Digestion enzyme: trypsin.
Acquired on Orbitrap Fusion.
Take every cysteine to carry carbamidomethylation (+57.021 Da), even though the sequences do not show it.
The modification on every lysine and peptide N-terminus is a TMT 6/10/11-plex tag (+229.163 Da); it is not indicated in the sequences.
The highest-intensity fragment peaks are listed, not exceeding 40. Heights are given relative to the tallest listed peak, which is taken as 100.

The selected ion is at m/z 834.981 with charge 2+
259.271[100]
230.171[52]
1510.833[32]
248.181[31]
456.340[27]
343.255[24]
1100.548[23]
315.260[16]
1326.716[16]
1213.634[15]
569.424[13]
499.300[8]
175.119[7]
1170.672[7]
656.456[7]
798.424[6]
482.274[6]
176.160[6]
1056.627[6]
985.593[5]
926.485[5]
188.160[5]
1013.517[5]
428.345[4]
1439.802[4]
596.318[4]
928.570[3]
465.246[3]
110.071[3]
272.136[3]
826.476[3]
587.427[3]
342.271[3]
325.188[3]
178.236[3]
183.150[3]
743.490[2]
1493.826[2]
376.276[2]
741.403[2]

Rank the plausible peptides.
ILISSQGGANPLNR - very strong, 99%

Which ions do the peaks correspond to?
230.171 [intact tag], 456.340 [b2], 343.255 [b1], 1100.548 [y11], 315.260 [a1], 1326.716 [y13], 1213.634 [y12], 569.424 [b3], 499.300 [y4], 175.119 [y1], 1170.672 [b10], 656.456 [b4], 798.424 [y8], 482.274 [y4-NH3], 1056.627 [b9], 985.593 [b8], 926.485 [y9], 1013.517 [y10], 428.345 [a2], 596.318 [y5-NH3], 928.570 [b7], 272.136 [y2-NH3], 826.476 [precursor-NH3²⁺], 325.188 [int NPL], 743.490 [b5], 741.403 [y7]

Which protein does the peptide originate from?
DNA polymerase III PolC-type (polC, P13267), residues 750 to 763.

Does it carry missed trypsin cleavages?
None were missed.